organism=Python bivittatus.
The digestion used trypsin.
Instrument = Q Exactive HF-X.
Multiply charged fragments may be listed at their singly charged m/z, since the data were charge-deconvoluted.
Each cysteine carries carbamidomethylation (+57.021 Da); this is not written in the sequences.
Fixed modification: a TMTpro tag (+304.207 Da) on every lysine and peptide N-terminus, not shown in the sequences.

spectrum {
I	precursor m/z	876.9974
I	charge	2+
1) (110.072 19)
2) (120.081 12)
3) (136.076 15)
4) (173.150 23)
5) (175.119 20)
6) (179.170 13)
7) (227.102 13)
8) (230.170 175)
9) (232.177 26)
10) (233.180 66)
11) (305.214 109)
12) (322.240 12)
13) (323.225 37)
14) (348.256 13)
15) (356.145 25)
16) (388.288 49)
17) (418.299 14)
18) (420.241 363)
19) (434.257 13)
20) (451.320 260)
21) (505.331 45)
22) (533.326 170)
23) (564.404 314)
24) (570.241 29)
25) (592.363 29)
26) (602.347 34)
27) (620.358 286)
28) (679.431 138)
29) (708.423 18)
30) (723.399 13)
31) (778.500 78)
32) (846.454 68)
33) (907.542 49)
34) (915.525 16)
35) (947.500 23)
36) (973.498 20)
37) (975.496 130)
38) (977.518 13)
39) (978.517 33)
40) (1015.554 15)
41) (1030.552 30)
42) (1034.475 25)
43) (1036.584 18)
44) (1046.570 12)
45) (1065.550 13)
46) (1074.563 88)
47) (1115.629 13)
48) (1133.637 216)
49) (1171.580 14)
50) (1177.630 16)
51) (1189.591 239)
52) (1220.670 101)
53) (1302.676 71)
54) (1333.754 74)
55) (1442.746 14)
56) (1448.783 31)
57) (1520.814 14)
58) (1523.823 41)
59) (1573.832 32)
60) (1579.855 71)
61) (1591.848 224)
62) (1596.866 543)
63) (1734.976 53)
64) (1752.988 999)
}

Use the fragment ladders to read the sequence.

Precursor (2+) at m/z 876.9974: neutral mass 1751.980 Da.

The y ions, taken from the C-terminus, build up from water plus a proton (19.018):
y1 451.320: +432.302 = K(+304.21)
y2 564.404: +113.084 = L/I
y3 679.431: +115.027 = D
y4 778.500: +99.069 = V
y5 907.542: +129.042 = E
y6 1036.584: +129.042 = E
y7 1133.637: +97.053 = P
y8 1220.670: +87.033 = S
y9 1333.754: +113.084 = L/I
Spacing between the final y ion and MH+: 419.23 = D with the terminal +304.21

b ions in order from the N-terminus, measured from a proton (1.007):
b1 420.241: +419.234 = D with the terminal +304.21
b2 533.326: +113.085 = L/I
b3 620.358: +87.032 = S
b5 846.454: +226.096 = a gap that could be E + P
b6 975.496: +129.042 = E
b7 1074.563: +99.067 = V
b8 1189.591: +115.028 = D
b9 1302.676: +113.085 = L/I
Subtracting water and the last b ion from MH+: 432.30 = K(+304.21)

The matched peptide is DISPEEVDLK, calculated mass 1751.980 Da. The masses do not tell L from I, so that choice is not read from the ladders.

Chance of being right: 99%
Fragment ions: 451.320 is y1; 564.404 is y2; 679.431 is y3; 778.500 is y4; 907.542 is y5; 1036.584 is y6; 1133.637 is y7; 1220.670 is y8; 1333.754 is y9; 420.241 is b1; 533.326 is b2; 620.358 is b3; 846.454 is b5; 975.496 is b6; 1074.563 is b7; 1189.591 is b8; 1302.676 is b9; 1115.629 is y7-H2O; 602.347 is b3-H2O; 1171.580 is b8-H2O; 505.331 is a2; 592.363 is a3; 947.500 is a6; 1046.570 is a7; 1752.988 is p; 227.102 is internal PE; 356.145 is internal PEE; 570.241 is internal PEEVD; 305.214 is cleaved tag